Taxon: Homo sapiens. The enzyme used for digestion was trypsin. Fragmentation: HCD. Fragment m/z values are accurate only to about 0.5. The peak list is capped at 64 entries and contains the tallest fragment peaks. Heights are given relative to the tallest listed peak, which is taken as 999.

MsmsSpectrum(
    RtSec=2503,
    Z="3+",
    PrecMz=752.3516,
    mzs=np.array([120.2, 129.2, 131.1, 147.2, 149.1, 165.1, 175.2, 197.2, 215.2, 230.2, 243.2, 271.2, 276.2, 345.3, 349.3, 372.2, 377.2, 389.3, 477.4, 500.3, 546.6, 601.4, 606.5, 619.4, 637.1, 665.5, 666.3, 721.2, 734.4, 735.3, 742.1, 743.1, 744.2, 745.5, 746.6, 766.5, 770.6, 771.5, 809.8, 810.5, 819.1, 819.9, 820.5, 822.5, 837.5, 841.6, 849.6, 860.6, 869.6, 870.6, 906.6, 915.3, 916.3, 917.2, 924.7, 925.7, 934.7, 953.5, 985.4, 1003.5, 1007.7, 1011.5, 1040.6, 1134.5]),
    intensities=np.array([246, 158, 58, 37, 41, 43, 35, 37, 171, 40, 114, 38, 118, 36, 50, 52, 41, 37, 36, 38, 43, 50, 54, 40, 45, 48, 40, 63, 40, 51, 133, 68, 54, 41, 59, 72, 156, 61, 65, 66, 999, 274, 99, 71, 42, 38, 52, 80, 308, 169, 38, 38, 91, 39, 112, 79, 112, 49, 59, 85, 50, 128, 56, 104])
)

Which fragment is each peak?
y_1+ 147.2
y_3+ 349.3
y_5+ 606.5
y_7+ 822.5
y_8+ 953.5
y_9+ 1040.6
y_13++ 742.1
y_14++ 770.6
y_15++ 819.1
y_16++ 869.6
b_2+ 243.2
b_5+ 619.4
y_1-H2O+ 129.2
y_16-H2O++ 860.6
y_17-H2O++ 924.7
b_3-H2O+ 372.2
b_4-H2O+ 500.3
b_5-H2O+ 601.4
a_2+ 215.2
immonium F 120.2

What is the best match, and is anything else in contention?
ELFQTPGPSEESMTDEKTTK
Conf.: confident, 99%

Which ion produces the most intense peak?
m/z 819.1 is labelled y_15++, which refers to the last 15 residues (PGPSEESMTDEKTTK), charge 2+.

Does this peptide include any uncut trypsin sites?
The number of missed sites is 1: after K17.

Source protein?
Proliferation marker protein Ki-67 (MKI67, P46013), residues 1107 to 1126.